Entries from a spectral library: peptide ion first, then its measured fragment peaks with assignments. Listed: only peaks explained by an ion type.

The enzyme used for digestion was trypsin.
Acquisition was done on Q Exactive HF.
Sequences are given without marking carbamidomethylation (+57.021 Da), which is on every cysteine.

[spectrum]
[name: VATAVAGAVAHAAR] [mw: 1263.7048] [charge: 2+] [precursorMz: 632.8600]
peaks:
171.11; 13 (b2) | 173.09; 7 (internal-AT) | 254.15; 12 (b3-H2O) | 272.16; 21 (b3) |
325.19; 25 (b4-H2O) | 343.20; 23 (b4) | 525.29; 12 (y5) | 695.39; 7 (y7) |
752.42; 70 (y8) | 823.46; 100 (y9) | 922.53; 33 (y10) | 1094.60; 10 (y12)
Reliability: 0.99